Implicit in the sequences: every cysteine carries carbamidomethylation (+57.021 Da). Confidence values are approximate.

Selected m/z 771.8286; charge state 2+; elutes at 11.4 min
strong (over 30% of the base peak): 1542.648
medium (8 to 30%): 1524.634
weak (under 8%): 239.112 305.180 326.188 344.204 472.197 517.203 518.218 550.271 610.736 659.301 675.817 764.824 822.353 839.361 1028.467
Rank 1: HTDYWYEQDSAK 0.90
Mods: none | Calculated monoisotopic mass: 1541.6423 Da | Bond coverage: 3 of 11 | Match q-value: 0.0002 | Protein: DNA-directed RNA polymerase II subunit RPB3 (RPB3, P16370) | Taxon: Saccharomyces cerevisiae | Order not fixed by the main ion series: H1-T2, D3-Y4, W5-D9, S10-K12
Interpreted peaks: b2+ (239.112), y3+ (305.180), b4+ (517.203), b9-H2O++ (610.736), y6-H2O+ (659.301), y7-H2O+ (822.353), precursor+ (1542.648)

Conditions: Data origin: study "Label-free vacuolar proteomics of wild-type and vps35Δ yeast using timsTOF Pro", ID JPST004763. The sample was sourced from Saccharomyces cerevisiae. Protein digestion was performed with trypsin. The instrument in this experiment was timsTOF Pro.